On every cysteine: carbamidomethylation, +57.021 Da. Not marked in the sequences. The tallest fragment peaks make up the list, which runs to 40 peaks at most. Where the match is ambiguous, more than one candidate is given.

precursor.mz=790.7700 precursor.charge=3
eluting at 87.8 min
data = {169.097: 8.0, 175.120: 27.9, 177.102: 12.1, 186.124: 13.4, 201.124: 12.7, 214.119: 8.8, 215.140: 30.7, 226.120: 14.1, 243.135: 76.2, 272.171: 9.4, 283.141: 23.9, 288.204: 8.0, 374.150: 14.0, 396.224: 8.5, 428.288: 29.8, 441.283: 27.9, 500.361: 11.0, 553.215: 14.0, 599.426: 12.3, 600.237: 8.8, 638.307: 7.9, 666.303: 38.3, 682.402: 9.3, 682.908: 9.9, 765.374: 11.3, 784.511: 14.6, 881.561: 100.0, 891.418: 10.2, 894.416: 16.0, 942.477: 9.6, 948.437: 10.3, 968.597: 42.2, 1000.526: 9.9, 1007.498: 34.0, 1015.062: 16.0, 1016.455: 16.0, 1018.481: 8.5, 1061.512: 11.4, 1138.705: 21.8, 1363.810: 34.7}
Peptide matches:
1. LEVPCSHALPQGLSPGQVIIVR (99%)
Modified residues: only the fixed ones
Chemical formula: C105H176N30O30S
Error: -0.3 ppm
Share of listed intensity explained: 72%
Neutral mass: 2369.288 Da
Identified fragments:
y8 881.561
b2 243.135
y9 968.597
internal PCSHAL 666.303
y13 1363.810
b9 1007.498
a2 215.140
y1 175.120
y8^2+ 441.283
internal PQG 283.141
y11 1138.705
b8 894.416
y19^2+ 1015.062
y7 784.511
internal PQ 226.120
internal LS 201.124
y5 599.426
y4 500.361
y13^2+ isotope 682.908
y13^2+ 682.402
internal LPQG 396.224

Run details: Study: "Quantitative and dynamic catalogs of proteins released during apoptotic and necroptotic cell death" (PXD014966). The analysed material came from Homo sapiens. Sample conditions: time: 7 h; method: label-free. Protease: trypsin. The data were collected using HCD fragmentation.